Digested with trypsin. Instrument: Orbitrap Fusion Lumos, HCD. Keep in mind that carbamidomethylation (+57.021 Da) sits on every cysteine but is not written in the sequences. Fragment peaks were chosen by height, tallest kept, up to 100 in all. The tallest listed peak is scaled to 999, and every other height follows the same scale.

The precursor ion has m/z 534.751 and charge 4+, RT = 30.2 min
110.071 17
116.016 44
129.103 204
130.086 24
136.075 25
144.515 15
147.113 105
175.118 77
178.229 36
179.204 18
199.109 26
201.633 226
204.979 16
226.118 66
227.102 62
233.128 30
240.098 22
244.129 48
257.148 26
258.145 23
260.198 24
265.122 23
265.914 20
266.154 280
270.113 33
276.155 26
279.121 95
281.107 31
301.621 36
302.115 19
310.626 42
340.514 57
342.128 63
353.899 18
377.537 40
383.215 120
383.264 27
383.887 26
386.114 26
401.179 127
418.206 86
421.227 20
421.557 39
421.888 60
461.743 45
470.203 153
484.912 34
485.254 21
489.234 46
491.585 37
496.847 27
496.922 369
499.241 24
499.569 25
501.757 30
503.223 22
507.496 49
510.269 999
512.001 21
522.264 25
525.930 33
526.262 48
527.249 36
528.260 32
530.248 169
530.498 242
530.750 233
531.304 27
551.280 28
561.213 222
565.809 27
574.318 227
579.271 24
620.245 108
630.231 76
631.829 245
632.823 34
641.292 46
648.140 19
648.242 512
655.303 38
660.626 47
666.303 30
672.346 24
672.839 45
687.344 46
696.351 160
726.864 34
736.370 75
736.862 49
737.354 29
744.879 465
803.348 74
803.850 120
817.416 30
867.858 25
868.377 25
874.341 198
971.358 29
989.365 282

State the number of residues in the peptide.
A total of 17 residues.

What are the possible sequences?
REDCSPEDKPYIDEARR (prob. 0.99)

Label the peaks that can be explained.
510.27 y8++, 648.24 b5, 744.88 y12++, 496.92 y12+++, 989.37 b8, 266.15 y4++, 631.83 y10++, 530.50 parent-NH3++++, 530.75 parent-NH3++++ 13C, 574.32 y9++, 201.63 y3++, 561.21 b4, 874.34 b7, 530.25 parent-H2O++++, 696.35 y11++, 401.18 b3, 803.85 b13++ 13C, 383.22 y9+++, 620.25 a5, 175.12 y1, 630.23 b5-H2O, 736.37 y12-NH3++, 803.35 b13++, 342.13 PED internal, 227.10 PE internal, 421.89 y10+++ 13C, 340.51 y8+++, 526.26 y13+++ 13C, 244.13 DK internal, 660.63 y16+++, 687.34 y11-H2O++, 489.23 PYID internal, 461.74 y7++, 421.56 y10+++, 525.93 y13+++, 281.11 b4++, 501.76 y8-NH3++, 971.36 b8-H2O, 531.30 y4, 565.81 y9-NH3++, 199.11 PE-CO internal, 257.15 y4-H2O++, 136.08 Y immonium, 867.86 b14++, 579.27 y14+++

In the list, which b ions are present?
b3, b4, b5, b7, b8, b13 and b14.